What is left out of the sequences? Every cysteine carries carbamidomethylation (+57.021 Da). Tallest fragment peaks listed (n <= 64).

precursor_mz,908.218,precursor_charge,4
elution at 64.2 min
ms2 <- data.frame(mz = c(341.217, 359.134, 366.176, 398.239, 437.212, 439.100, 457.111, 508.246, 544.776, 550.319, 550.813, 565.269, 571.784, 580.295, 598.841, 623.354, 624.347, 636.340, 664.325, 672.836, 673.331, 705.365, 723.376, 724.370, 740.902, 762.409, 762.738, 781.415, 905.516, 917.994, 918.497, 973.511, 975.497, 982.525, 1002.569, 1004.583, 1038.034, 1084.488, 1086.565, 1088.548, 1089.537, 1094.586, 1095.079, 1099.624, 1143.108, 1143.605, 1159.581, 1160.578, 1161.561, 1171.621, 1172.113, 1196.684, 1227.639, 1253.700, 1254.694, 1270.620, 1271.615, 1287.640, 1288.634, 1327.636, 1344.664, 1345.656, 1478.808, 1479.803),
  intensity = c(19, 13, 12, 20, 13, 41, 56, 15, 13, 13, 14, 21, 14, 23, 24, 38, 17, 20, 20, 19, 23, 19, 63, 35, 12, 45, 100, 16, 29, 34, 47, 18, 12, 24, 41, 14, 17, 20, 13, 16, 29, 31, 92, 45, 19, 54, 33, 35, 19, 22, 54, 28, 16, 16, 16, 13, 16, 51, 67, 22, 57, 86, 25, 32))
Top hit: KPQGPQSPPGNAQGPPQQGGN(deam)KPQGPPPPGKPQGPPK
Match confidence: 40%
Could also be: KPQGPQSPPGNAQGPPQQ(deam)GGNKPQGPPPPGKPQGPPK [25%]; KPQGPQSPPGNAQGPPQQGGNKPQ(deam)GPPPPGKPQGPPK [15%]; KPQGPQSPPGNAQGPPQ(deam)QGGNKPQGPPPPGKPQGPPK [5%]
What each peak is for the leading candidate:
341.217,y3
366.176,PPGN internal
398.239,y4
437.212,PPGNA internal
544.776,b11(2+)
550.319,y11(2+)
565.269,PPGNAQ internal
571.784,b12-NH3(2+)
580.295,b12(2+)
598.841,y12(2+)
623.354,y6
636.340,b6
664.325,b14-NH3(2+)
672.836,b14(2+)
705.365,b7-H2O
723.376,b7
762.738,y23(3+)
905.516,y9
918.497,y19(2+)
982.525,y20(2+)
1002.569,y10
1038.034,y21-NH3(2+)
1086.565,y22-NH3(2+)
1088.548,b11
1095.079,y22(2+)
1099.624,y11
1143.605,y23(2+)
1159.581,b12
1160.578,b12 13C
1172.113,y24(2+)
1196.684,y12
1227.639,y25-NH3(2+)
1253.700,y13
1254.694,y13 13C
1270.620,b13-NH3
1271.615,b13-NH3 13C
1287.640,b13
1288.634,b13 13C
1327.636,b14-NH3
1344.664,b14
1478.808,y15
1479.803,y15 13C

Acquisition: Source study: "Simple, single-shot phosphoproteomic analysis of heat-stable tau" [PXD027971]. The study's record names Macaca mulatta and Rattus norvegicus. Sample details: material: dorsolateral prefrontal cortex; time: 19.5 years of age; age group: aged, low tau phosphorylation; extract: heat-stable fraction, TiO2 phosphopeptide enrichment. Digest: trypsin. Run on Q Exactive.